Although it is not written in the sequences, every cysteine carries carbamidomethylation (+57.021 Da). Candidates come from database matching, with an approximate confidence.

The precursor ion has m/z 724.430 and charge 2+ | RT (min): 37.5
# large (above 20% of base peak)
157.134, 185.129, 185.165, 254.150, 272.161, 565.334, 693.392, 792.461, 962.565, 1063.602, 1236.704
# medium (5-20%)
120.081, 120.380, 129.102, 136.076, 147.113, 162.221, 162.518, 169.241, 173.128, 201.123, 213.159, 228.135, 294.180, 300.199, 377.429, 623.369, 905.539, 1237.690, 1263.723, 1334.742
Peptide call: IASLTGLVQSALFK
Est. probability: 99%
Other possibilities: nothing close
Theoretical neutral mass: 1446.8446 Da
Explained intensity: 89%
Cleavages seen: 11 of 13
Species: Homo sapiens
Order not shown by the fragments: S10-L12
Fragment matches: [(120.081, "imm. F"), (129.102, "y1-H2O"), (147.113, "y1"), (157.134, "a2"), (173.128, "internal SL-CO"), (185.129, "b2"), (185.165, "internal LV-CO"), (201.123, "internal SL"), (213.159, "internal LV"), (228.135, "internal VQ"), (254.150, "b3-H2O"), (272.161, "b3"), (294.180, "y2"), (565.334, "y5"), (623.369, "y12-H2O^2+"), (693.392, "y6"), (792.461, "y7"), (905.539, "y8"), (962.565, "y9"), (1063.602, "y10"), (1263.723, "y12"), (1334.742, "y13")]

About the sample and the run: The sample comes from Homo sapiens. Experimental condition: run type: fraction series; strain: Hep3B; material: cells; health: hepatocellular carcinoma; method: Q Exactive, data-dependent LC-MS/MS; fraction: fraction 23. The experiment used HCD for fragmentation.